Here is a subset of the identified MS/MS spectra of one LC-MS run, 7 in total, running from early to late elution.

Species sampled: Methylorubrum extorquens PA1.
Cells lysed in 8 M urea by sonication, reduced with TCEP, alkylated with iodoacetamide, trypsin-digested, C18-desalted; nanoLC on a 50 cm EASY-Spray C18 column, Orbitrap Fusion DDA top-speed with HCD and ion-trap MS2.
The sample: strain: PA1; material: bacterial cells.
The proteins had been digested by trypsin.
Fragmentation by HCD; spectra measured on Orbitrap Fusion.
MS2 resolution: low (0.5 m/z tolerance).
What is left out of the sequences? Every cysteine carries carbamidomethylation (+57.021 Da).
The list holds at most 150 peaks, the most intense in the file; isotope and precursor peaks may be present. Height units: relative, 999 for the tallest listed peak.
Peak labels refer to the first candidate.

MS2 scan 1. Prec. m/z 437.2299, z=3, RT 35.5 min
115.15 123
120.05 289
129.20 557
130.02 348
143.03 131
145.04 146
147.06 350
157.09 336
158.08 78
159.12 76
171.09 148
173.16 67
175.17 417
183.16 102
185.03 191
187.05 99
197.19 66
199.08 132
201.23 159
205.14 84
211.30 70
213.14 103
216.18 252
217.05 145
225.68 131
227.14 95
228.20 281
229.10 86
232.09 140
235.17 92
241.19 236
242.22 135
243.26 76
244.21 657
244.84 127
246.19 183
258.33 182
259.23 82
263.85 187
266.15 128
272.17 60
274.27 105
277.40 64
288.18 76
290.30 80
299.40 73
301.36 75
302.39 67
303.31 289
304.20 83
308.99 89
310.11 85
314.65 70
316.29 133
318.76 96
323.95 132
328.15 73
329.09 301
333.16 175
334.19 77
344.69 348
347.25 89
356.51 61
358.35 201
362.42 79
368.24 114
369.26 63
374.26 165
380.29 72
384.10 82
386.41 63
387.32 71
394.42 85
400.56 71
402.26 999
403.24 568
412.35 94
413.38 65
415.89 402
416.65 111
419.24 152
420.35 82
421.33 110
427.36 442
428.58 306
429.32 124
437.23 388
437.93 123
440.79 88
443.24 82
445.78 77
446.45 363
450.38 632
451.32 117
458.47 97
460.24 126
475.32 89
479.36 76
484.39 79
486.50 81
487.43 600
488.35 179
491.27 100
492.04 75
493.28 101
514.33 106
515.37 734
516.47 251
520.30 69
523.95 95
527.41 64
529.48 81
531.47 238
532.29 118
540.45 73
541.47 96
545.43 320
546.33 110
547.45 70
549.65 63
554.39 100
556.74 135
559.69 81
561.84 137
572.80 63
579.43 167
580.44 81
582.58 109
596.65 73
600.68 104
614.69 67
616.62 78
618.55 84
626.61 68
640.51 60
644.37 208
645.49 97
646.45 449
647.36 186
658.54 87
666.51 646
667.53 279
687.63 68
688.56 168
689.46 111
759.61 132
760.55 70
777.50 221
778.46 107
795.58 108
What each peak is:
ion	m/z
y1	147.06
y2	246.19
y3	303.31
y4	450.38
y5	579.43
y6	666.51
b4	402.26
b5	515.37
b6	644.37
b11++	582.58
y1-H2O	129.20
y2-H2O	228.20
b2-NH3	241.19
imm F	120.05
y4 iso1	451.32
b5 iso1	516.47
y5 iso1	580.44
b6 iso1	645.49
y6 iso1	667.53
Likeliest peptide: TRSGIESEFGVK
ID confidence: very high

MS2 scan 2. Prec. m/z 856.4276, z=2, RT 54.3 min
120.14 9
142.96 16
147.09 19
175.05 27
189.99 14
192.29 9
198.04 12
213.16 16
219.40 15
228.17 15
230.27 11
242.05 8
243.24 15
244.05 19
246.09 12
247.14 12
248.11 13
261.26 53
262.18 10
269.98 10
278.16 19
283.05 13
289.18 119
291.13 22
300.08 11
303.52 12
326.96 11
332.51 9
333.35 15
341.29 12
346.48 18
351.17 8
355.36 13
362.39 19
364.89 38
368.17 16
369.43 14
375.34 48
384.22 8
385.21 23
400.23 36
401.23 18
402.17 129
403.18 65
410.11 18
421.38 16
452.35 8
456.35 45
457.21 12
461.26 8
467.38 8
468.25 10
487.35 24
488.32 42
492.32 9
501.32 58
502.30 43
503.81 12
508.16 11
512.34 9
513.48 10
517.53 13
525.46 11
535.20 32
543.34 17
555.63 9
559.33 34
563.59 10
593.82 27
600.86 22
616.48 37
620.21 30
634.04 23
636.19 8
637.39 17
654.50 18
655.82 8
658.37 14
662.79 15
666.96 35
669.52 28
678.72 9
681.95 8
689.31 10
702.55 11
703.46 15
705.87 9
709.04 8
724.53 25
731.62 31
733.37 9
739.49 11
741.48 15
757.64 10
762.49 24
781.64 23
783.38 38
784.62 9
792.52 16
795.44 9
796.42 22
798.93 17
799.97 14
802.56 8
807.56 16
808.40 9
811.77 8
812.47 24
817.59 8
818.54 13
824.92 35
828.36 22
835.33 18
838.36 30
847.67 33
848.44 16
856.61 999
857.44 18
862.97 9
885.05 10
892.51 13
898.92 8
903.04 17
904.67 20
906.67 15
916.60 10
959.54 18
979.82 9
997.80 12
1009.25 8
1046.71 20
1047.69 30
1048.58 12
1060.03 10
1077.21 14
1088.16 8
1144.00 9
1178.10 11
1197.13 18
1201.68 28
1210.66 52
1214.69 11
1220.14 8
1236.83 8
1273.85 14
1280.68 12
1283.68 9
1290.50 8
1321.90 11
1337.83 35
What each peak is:
ion	m/z
y1	147.09
y2	278.16
y3	375.34
y6	724.53
y11	1236.83
b12	1337.83
y5-NH3	636.19
prec-H2O++	847.67
imm F	120.14
Likeliest peptide: DGRFIDKVGAYDPMK
ID confidence: high

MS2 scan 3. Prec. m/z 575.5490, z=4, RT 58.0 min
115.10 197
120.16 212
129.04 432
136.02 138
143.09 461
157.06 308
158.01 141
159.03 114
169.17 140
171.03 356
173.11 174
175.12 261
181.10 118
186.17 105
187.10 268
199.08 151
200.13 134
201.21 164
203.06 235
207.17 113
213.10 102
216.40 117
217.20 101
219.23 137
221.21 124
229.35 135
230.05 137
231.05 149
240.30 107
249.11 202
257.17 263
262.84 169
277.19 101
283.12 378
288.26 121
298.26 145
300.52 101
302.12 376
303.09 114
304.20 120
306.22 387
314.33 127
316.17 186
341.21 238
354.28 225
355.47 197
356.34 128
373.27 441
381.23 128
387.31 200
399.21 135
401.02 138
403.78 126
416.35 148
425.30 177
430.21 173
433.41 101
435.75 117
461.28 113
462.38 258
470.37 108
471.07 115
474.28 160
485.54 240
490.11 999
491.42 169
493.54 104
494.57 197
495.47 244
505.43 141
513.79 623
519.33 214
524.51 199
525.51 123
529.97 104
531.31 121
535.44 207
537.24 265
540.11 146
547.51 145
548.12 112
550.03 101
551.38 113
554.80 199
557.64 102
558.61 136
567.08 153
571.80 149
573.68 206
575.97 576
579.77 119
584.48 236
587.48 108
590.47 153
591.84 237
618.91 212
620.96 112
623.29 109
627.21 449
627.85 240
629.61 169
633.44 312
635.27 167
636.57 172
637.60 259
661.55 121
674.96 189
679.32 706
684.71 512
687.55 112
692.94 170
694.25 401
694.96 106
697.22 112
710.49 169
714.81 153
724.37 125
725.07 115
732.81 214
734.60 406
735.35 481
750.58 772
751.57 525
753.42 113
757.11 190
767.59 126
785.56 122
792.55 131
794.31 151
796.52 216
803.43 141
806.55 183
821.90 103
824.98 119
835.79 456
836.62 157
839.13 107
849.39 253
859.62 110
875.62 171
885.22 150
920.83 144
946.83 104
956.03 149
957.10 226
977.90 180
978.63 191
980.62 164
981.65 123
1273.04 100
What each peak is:
ion	m/z
y1	175.12
y2	288.26
y3	387.31
y4	524.51
y5	710.49
y10++	636.57
y12++	734.60
y12+++	490.11
y14++	835.79
y15++	885.22
y16+++	633.44
b2	249.11
b5	531.31
b12++	629.61
b17++	957.10
y1-H2O	157.06
imm F	120.16
Likeliest peptide: M(ox)TPGQVSDPVKTQFGWHVLR
ID confidence: high

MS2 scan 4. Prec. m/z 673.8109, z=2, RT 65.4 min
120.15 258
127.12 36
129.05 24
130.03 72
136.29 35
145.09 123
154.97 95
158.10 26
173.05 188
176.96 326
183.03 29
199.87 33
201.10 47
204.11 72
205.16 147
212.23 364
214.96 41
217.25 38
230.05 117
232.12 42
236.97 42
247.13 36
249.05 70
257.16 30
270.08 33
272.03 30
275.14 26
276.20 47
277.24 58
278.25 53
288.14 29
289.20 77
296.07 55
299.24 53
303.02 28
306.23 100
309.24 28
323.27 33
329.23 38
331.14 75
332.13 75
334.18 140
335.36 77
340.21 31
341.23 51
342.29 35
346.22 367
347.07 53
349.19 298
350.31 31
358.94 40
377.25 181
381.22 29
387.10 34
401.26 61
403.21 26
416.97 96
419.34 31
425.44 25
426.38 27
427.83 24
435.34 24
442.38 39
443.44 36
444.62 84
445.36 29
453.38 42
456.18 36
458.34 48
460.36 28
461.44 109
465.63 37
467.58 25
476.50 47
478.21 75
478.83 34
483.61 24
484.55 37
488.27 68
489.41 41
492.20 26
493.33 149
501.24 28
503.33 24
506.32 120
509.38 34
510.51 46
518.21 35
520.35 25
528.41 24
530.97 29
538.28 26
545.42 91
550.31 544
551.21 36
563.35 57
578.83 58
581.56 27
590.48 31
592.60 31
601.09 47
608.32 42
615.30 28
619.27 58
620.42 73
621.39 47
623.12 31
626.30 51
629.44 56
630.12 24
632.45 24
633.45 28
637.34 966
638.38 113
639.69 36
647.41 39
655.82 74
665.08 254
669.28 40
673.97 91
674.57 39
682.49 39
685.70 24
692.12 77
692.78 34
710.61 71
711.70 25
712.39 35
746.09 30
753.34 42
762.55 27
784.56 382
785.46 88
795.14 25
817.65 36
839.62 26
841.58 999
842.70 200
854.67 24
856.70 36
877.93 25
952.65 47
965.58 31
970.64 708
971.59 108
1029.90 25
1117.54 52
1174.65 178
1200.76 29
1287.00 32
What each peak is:
ion	m/z
y2	232.12
y3	289.20
y4	346.22
y5	493.33
y6	550.31
y7	637.34
y8	784.56
y9	841.58
y10	970.64
y11	1117.54
y12	1174.65
b2	173.05
b3	230.05
b4	377.25
b5	506.32
b6	563.35
y4-NH3	329.23
b3-H2O	212.23
b5-H2O	488.27
b6-H2O	545.42
a2	145.09
a4	349.19
prec-H2O++	665.08
imm F	120.15
y6 iso1	551.21
y8 iso1	785.46
y9 iso1	842.70
y10 iso1	971.59
Likeliest peptide: ATGFEGFSGFGGGR
ID confidence: very high

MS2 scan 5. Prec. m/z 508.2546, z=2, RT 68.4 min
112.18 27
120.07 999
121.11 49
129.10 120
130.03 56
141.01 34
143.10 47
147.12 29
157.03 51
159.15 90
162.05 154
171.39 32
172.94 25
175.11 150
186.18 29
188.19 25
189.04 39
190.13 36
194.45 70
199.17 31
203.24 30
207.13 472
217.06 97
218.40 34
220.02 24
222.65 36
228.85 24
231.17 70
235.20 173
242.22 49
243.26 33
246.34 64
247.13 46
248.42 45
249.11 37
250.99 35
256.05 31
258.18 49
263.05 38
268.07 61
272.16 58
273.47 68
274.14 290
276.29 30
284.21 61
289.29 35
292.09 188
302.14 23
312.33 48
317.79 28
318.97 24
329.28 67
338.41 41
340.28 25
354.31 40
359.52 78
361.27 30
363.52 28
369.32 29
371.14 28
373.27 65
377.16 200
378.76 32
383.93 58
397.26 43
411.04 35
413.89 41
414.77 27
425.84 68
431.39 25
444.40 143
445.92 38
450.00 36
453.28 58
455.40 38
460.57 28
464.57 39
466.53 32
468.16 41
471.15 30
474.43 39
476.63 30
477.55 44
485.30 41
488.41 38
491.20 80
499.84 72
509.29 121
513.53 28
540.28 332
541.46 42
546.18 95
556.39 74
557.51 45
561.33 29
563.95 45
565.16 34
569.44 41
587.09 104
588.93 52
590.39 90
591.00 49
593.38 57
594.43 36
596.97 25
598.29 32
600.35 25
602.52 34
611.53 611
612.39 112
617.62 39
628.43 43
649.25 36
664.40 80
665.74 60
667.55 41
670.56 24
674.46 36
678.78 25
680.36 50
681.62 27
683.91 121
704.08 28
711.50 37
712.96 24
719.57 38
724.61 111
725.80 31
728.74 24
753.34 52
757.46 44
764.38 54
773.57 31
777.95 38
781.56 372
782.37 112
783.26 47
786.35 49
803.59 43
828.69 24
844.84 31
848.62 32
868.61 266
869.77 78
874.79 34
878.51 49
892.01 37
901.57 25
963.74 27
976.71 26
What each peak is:
ion	m/z
y1	175.11
y3	453.28
y4	540.28
y5	611.53
y6	724.61
y7	781.56
y8	868.61
b2	235.20
b3	292.09
b2-H2O	217.06
b3-H2O	274.14
a2	207.13
y4 iso1	541.46
y5 iso1	612.39
y6 iso1	725.80
y7 iso1	782.37
y8 iso1	869.77
Likeliest peptide: FSGLASFMR
ID confidence: very high

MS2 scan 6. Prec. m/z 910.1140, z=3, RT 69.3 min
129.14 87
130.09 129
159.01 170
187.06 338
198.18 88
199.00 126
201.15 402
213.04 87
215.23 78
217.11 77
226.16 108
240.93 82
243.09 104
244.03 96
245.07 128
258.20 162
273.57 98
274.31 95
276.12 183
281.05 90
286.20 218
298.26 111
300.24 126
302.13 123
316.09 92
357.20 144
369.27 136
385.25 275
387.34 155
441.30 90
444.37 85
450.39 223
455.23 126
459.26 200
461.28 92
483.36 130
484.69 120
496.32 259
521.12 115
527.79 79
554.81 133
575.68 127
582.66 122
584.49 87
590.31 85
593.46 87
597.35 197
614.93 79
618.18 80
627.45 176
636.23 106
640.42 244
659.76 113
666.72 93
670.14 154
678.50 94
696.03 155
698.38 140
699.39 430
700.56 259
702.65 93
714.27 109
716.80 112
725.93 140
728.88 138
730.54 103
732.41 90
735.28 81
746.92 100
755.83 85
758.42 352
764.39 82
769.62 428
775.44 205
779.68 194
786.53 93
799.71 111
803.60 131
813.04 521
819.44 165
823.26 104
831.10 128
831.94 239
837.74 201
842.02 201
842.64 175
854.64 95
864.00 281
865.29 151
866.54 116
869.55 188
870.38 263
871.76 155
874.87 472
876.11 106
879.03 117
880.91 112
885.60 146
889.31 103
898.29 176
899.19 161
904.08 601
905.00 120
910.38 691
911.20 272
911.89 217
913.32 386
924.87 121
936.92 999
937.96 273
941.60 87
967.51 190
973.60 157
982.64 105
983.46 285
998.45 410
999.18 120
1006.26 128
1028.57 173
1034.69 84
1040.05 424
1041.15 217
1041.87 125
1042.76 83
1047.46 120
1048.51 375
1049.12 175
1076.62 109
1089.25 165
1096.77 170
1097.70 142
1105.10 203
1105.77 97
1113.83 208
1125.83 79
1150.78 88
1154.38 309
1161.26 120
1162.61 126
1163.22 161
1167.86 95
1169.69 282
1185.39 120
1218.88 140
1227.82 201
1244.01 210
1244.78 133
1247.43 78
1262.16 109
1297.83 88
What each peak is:
ion	m/z
y3	276.12
y14++	716.80
b2	243.09
b9	941.60
b10++	527.79
b11++	584.49
b13++	699.39
b20++	1048.51
b21++	1105.10
b24-NH3++	1247.43
a2	215.23
a3	302.13
b22++ or y22-H2O++	1162.61
prec-H2O+++	904.08
Likeliest peptide: QNSGLVADRILETAKPTADDLDEGEA
ID confidence: high

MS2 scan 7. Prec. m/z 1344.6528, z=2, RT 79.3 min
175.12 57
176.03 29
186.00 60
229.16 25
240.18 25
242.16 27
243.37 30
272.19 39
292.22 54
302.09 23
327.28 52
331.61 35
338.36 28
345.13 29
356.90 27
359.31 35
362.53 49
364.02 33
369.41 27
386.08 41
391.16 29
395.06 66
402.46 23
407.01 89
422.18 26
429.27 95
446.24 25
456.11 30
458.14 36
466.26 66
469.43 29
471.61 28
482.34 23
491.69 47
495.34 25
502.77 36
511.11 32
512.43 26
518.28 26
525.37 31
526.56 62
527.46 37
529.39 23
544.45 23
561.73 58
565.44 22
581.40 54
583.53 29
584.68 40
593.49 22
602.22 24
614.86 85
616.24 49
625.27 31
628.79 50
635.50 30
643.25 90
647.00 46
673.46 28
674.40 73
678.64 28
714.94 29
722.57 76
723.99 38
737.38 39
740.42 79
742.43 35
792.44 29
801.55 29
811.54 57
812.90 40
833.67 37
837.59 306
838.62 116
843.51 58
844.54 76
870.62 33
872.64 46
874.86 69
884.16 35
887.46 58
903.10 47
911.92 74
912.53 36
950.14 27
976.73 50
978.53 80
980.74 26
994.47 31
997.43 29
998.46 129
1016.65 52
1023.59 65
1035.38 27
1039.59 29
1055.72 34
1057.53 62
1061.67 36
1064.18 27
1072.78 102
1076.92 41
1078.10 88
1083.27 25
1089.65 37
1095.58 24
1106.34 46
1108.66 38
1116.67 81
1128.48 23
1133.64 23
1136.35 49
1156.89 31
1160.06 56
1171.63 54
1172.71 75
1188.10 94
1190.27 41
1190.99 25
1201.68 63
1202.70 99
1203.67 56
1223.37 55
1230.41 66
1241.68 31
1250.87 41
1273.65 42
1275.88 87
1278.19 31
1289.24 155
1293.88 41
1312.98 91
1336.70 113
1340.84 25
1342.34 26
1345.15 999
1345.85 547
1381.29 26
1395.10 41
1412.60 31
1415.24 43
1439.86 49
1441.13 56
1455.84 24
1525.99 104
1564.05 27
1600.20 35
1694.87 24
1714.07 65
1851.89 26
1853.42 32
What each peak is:
ion	m/z
y1	175.12
y3	359.31
y6	740.42
y7	837.59
y10	1172.71
y11	1273.65
y20++	1116.67
y22++	1201.68
b2	186.00
b6	544.45
b7	643.25
b10	976.73
b11	1089.65
b18	1851.89
y15-H2O	1694.87
b4-NH3	327.28
b9-H2O	843.51
b9-NH3	844.54
a5	429.27
a11	1061.67
y7 iso1	838.62
Likeliest peptide: GQTGLSVAFDLPTQTGYDPDHELAR
ID confidence: very high